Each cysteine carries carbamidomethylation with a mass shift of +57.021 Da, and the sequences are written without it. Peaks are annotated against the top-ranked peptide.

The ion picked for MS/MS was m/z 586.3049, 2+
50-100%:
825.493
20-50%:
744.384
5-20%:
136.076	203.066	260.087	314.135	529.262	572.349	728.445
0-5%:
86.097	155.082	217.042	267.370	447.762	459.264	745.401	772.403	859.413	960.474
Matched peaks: 459.264 = y4; 572.349 = y5 +I; 728.445 = y7 +GV; 825.493 = y8 +P; 203.066 = b2 +SD; 260.087 = b3 +G; 447.762 = y9-H2O++; 155.082 = internal PG; 86.097 = immonium L/I
Candidate: SDGSPGVIQGVR
Certainty: 99%
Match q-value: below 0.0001; Neutral mass: 1170.595 Da; Stretches of unproven order: S1-D2, G6-V7, Q9-R12

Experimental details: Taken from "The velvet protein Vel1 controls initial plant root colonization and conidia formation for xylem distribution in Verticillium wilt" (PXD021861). Material from Verticillium dahliae JR2 was analysed. The digestion used trypsin. Run on Q Exactive HF. Fragment peaks have been charge-reduced to 1+ wherever their charge could be determined.